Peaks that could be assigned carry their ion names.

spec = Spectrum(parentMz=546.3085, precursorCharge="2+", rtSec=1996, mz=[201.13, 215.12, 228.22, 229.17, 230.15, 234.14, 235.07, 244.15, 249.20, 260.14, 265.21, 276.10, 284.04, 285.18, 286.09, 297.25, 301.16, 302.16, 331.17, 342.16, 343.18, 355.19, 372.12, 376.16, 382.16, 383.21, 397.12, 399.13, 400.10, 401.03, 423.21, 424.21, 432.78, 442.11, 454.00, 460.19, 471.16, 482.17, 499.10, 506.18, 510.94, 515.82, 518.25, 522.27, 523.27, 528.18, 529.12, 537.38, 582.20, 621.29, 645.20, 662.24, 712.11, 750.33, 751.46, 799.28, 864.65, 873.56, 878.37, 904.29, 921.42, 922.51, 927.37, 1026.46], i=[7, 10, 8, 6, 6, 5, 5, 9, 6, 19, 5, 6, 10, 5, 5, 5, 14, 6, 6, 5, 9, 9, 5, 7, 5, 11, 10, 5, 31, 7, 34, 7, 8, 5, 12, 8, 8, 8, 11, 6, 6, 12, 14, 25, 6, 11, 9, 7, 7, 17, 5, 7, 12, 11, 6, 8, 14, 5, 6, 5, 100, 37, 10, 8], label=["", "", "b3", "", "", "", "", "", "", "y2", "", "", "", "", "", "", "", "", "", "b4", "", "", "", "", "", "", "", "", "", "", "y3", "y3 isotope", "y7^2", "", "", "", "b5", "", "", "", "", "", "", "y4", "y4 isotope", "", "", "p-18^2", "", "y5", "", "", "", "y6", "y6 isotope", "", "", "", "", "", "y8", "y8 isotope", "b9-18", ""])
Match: AVGNEVVYLK [0.99]
Theoretical neutral mass: 1090.6023 Da
Precursor mass error: +0.2 ppm
Explained intensity: 44%
Source protein: Uncharacterized RNA pseudouridine synthase YtzG (ytzG, O32068)
Residues: 196-205
Organism: Bacillus subtilis
Measured neutral mass: 1090.602 Da

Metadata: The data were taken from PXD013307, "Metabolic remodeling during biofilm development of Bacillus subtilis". The sample is from Bacillus subtilis subsp. subtilis NCIB 3610 = ATCC 6051 = DSM 10. Experimental condition: strain: NCIB 3610; material: pellicle biofilm cells; time: 32 h. Peptides were produced with trypsin as the protease. Dissociation method: HCD. The fragment scans are low resolution (about ±0.5 m/z).